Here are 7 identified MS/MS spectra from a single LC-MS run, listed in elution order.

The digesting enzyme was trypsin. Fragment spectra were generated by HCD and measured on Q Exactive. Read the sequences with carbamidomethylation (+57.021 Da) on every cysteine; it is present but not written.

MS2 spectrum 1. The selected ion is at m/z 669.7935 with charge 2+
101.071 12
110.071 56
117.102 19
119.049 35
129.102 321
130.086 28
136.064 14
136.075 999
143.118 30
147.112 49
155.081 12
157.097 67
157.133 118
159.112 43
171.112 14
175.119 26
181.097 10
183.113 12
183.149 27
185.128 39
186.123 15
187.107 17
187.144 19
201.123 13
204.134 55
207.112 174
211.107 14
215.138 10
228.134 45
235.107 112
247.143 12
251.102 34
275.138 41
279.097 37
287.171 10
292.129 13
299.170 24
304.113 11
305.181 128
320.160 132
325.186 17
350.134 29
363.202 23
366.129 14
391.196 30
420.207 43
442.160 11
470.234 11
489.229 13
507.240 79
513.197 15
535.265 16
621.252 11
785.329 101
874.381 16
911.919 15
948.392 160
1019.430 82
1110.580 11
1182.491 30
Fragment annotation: 147.112 -> y1 +K | 204.134 -> y2 +G | 305.181 -> y3 +T | 420.207 -> y4 +D | 507.240 -> y5 +S | 785.329 -> y7 +DY | 948.392 -> y8 +Y | 1019.430 -> y9 +A | 1182.491 -> y10 +Y | 157.097 -> b2 +GV | 320.160 -> b3 +Y | 391.196 -> b4 +A | 130.086 -> y1-NH3 | 186.123 -> y2-H2O | 187.107 -> y2-NH3 | 287.171 -> y3-H2O | 489.229 -> y5-H2O | 129.102 -> a2 | 363.202 -> a4 | 207.112 -> internal-YA-CO | 235.107 -> internal-YA | 251.102 -> internal-YS | 279.097 -> internal-YD | 304.113 -> internal-SDT | 350.134 -> internal-AYD | 366.129 -> internal-DYS | 442.160 -> internal-YDY | 513.197 -> internal-YAYD | 136.075 -> Imm-Y
Peptide matches:
- GVYAYDYSDTGK [99%]
Protein's organism: Acetivibrio thermocellus

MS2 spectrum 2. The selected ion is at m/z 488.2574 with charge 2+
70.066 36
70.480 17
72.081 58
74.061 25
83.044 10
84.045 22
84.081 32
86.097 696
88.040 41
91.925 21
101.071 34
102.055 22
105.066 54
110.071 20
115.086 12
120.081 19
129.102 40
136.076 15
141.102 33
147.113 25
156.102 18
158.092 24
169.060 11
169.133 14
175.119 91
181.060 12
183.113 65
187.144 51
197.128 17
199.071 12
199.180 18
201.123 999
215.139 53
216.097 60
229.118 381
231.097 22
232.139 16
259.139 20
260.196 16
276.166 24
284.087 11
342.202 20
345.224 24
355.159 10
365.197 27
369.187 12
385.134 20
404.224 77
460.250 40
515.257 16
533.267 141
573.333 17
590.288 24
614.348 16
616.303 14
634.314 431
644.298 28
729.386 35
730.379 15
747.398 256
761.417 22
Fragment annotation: 175.119 -> y1 +R | 276.166 -> y2 +T | 404.224 -> y3 +Q | 533.267 -> y4 +E | 634.314 -> y5 +T | 747.398 -> y6 +L | 229.118 -> b2 +DL | 342.202 -> b3 +L | 158.092 -> y1-NH3 | 259.139 -> y2-NH3 | 515.257 -> y4-H2O | 616.303 -> y5-H2O | 729.386 -> y6-H2O | 730.379 -> y6-NH3 | 365.197 -> y6-H2O(2+) | 88.040 -> a1 | 201.123 -> a2 | 187.144 -> internal-LT-CO | 197.128 -> internal-LT-H2O | 215.139 -> internal-LT | 231.097 -> internal-TE | 74.061 -> Imm-T | 84.045 -> Imm-E-H2O | 86.097 -> Imm-L/I | 101.071 -> Imm-Q | 102.055 -> Imm-E
Peptide matches:
- DLLTEQTR [99%]
Protein's organism: Coprothermobacter proteolyticus

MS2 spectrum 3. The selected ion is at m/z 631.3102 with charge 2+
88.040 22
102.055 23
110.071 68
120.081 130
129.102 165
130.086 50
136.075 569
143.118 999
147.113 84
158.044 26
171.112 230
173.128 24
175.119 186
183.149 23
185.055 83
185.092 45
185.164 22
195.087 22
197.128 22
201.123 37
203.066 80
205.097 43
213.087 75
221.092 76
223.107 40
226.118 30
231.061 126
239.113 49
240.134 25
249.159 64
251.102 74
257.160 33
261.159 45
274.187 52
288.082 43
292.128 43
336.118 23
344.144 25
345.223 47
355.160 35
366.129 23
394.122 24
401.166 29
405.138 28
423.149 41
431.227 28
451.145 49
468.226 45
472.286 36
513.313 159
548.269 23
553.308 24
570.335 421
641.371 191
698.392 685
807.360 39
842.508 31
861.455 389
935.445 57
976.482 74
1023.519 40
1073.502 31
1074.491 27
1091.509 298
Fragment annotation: 175.119 -> y1 +R | 274.187 -> y2 +V | 345.223 -> y3 +A | 513.313 -> y5 +PA | 570.335 -> y6 +G | 641.371 -> y7 +A | 698.392 -> y8 +G | 861.455 -> y9 +Y | 431.227 -> y9(2+) | 976.482 -> y10 +D | 1091.509 -> y11 +D | 171.112 -> b2 +GI | 401.166 -> b4 +DD | 257.160 -> y2-NH3 | 553.308 -> y6-NH3 | 1073.502 -> y11-H2O | 1074.491 -> y11-NH3 | 143.118 -> a2 | 203.066 -> internal-DD-CO | 221.092 -> internal-YG | 226.118 -> internal-AGP | 231.061 -> internal-DD | 240.134 -> internal-PAA | 292.128 -> internal-YGA | 336.118 -> internal-DYG | 344.144 -> internal-IDD | 394.122 -> internal-DDY | 451.145 -> internal-DDYG | 88.040 -> Imm-D | 136.075 -> Imm-Y
Peptide matches:
- GIDDYGAGPAAVR [99%]
Protein's organism: Coprothermobacter proteolyticus

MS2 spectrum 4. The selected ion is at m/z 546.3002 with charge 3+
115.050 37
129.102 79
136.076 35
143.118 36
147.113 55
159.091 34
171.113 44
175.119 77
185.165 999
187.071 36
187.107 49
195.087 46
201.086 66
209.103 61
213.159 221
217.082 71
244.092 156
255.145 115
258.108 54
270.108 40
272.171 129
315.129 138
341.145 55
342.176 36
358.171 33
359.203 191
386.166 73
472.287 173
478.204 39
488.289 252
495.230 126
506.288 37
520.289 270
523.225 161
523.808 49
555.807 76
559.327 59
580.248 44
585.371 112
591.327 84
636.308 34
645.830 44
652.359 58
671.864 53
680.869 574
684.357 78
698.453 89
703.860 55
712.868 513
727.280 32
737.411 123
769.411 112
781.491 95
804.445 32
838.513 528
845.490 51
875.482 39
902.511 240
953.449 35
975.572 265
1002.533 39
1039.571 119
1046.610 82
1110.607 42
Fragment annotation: 175.119 -> y1 +R | 272.171 -> y2 +P | 359.203 -> y3 +S | 472.287 -> y4 +L | 585.371 -> y5 +I | 698.453 -> y6 +L | 845.490 -> y7 +M[+15.9949] | 902.511 -> y8 +G | 1039.571 -> y9 +H | 520.289 -> y9(2+) | 1110.607 -> y10 +A | 555.807 -> y10(2+) | 591.327 -> y11(2+) +A | 684.357 -> y13(2+) +GE | 712.868 -> y14(2+) +G | 769.411 -> y15(2+) +L | 213.159 -> b2 +VL | 255.145 -> y2-NH3 | 342.176 -> y3-NH3 | 781.491 -> y7-CH4SO | 838.513 -> y8-CH4SO | 975.572 -> y9-CH4SO | 488.289 -> y9-CH4SO(2+) | 1046.610 -> y10-CH4SO | 523.808 -> y10-CH4SO(2+) | 559.327 -> y11-CH4SO(2+) | 652.359 -> y13-CH4SO(2+) | 680.869 -> y14-CH4SO(2+) | 703.860 -> y14-H2O(2+) | 737.411 -> y15-CH4SO(2+) | 185.165 -> a2 | 115.050 -> internal-GG | 143.118 -> internal-LG-CO | 171.113 -> internal-LG | 187.071 -> internal-GE | 195.087 -> internal-HG | 201.086 -> internal-EA | 209.103 -> internal-AH | 244.092 -> internal-GGE | 258.108 -> internal-GEA | 315.129 -> internal-GGEA
Peptide matches:
- VLGGEAAHGM[+15.9949]LILSPR [99%]
Protein's organism: Acetivibrio thermocellus

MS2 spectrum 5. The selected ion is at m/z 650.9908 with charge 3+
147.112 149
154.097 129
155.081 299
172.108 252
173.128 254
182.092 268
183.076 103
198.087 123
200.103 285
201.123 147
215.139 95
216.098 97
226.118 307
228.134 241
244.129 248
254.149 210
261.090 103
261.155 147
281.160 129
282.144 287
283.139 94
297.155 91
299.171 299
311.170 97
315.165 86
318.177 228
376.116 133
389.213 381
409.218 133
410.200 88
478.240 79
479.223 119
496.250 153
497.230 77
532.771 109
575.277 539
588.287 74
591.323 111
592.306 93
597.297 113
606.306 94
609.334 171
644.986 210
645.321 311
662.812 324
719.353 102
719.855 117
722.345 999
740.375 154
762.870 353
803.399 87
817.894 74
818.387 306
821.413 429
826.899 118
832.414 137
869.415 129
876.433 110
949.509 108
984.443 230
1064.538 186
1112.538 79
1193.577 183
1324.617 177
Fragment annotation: 147.112 -> y1 +K | 261.155 -> y2 +N | 318.177 -> y3 +G | 389.213 -> y4 +A | 575.277 -> y6 +GE | 722.345 -> y7 +F | 821.413 -> y8 +V | 949.509 -> y9 +K | 1064.538 -> y10 +D | 532.771 -> y10(2+) | 1193.577 -> y11 +E | 597.297 -> y11(2+) | 1324.617 -> y12 +M | 662.812 -> y12(2+) | 719.353 -> y13(2+) +I | 762.870 -> y14(2+) +S | 826.899 -> y15(2+) +Q | 876.433 -> y16(2+) +V | 200.103 -> b2 +QA | 299.171 -> b3 +V | 244.129 -> y2-NH3 | 803.399 -> y8-H2O | 588.287 -> y11-H2O(2+) | 817.894 -> y15-H2O(2+) | 818.387 -> y15-NH3(2+) | 182.092 -> b2-H2O | 183.076 -> b2-NH3 | 281.160 -> b3-H2O | 282.144 -> b3-NH3 | 409.218 -> b4-H2O | 410.200 -> b4-NH3 | 496.250 -> b5-H2O | 497.230 -> b5-NH3 | 609.334 -> b6-H2O | 740.375 -> b7-H2O | 869.415 -> b8-H2O | 984.443 -> b9-H2O | 1112.538 -> b10-H2O | 606.306 -> b11-H2O(2+) | 172.108 -> a2 | 644.986 -> precursor-H2O(3+) | 645.321 -> precursor-NH3(3+) | 173.128 -> internal-SI-CO | 198.087 -> internal-QS-H2O | 201.123 -> internal-SI | 216.098 -> internal-QS | 228.134 -> internal-VQ | 261.090 -> internal-ME | 297.155 -> internal-VQS-H2O | 315.165 -> internal-VQS | 376.116 -> internal-MED | 719.855 -> y13(2+) iso1
Peptide matches:
- QAVQSIMEDKVFGEAGNK [99%]
Protein's organism: Acetivibrio thermocellus

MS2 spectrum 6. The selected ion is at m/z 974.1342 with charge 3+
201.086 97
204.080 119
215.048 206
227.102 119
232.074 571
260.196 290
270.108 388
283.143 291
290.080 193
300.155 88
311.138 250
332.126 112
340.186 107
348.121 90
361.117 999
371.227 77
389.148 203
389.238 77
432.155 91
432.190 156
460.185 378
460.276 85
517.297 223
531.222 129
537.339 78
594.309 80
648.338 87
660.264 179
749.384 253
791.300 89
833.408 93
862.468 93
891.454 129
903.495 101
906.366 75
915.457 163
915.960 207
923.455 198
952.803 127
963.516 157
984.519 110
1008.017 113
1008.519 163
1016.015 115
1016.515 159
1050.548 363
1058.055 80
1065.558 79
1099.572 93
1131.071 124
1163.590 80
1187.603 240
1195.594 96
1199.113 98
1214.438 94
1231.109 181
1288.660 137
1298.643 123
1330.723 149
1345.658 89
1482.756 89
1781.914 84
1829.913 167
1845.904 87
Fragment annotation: 260.196 -> y2 +LK | 389.238 -> y3 +E | 460.276 -> y4 +A | 517.297 -> y5 +G | 648.338 -> y6 +M | 749.384 -> y7 +T | 862.468 -> y8 +I | 963.516 -> y9 +T | 1050.548 -> y10 +S | 1187.603 -> y11 +H | 594.309 -> y11(2+) | 1288.660 -> y12 +T | 1845.904 -> y17 | 923.455 -> y17(2+) | 1016.015 -> y19(2+) +GK | 1065.558 -> y20(2+) +V | 1131.071 -> y21(2+) +M | 1195.594 -> y22(2+) +E | 1231.109 -> y23(2+) +A | 232.074 -> b2 +AC | 361.117 -> b3 +E | 460.185 -> b4 +V | 531.222 -> b5 +A | 660.264 -> b6 +E | 791.300 -> b7 +M | 371.227 -> y3-H2O | 1781.914 -> y17-CH4SO | 891.454 -> y17-CH4SO(2+) | 1163.590 -> y22-CH4SO(2+) | 1199.113 -> y23-CH4SO(2+) | 204.080 -> a2 | 432.190 -> a4 | 952.803 -> precursor-CH4SO(3+) | 201.086 -> internal-AE | 227.102 -> internal-PE | 290.080 -> internal-CE | 300.155 -> internal-EVA | 332.126 -> internal-AEM | 340.186 -> internal-PEI | 389.148 -> internal-CEV | 1016.515 -> y19(2+) iso1
Peptide matches:
- ACEVAEMVGKPEIAM[+15.9949]THSTITMGAELK [85%]
- ACEVAEM[+15.9949]VGKPEIAMTHSTITMGAELK [15%]
The doubt is over which residue is modified.
Protein's organism: Methanothermobacter thermautotrophicus

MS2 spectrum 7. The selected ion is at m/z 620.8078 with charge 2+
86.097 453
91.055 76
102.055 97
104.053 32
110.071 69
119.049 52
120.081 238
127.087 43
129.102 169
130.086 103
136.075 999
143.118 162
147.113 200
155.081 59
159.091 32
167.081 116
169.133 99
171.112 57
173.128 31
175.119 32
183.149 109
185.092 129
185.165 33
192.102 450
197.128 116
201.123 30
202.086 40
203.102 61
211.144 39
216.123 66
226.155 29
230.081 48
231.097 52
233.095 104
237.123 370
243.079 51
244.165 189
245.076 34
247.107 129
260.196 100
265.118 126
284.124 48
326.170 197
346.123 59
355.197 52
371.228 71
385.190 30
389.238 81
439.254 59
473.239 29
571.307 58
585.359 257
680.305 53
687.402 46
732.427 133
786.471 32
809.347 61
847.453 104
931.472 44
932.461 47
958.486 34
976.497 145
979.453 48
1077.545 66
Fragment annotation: 147.113 -> y1 +K | 260.196 -> y2 +L | 389.238 -> y3 +E | 585.359 -> y5 +PV | 732.427 -> y6 +F | 847.453 -> y7 +D | 976.497 -> y8 +E | 1077.545 -> y9 +T | 265.118 -> b2 +YT | 129.102 -> y1-H2O | 130.086 -> y1-NH3 | 371.228 -> y3-H2O | 958.486 -> y8-H2O | 247.107 -> b2-H2O | 237.123 -> a2 | 169.133 -> internal-PV-CO | 197.128 -> internal-PV | 203.102 -> internal-TE-CO | 231.097 -> internal-TE | 245.076 -> internal-ED | 326.170 -> internal-PVE | 346.123 -> internal-TED | 439.254 -> internal-PVEL | 473.239 -> internal-FPVE | 86.097 -> Imm-L/I | 102.055 -> Imm-E | 120.081 -> Imm-F | 136.075 -> Imm-Y
Peptide matches:
- YTEDFPVELK [99%]
Protein's organism: Methanothermobacter thermautotrophicus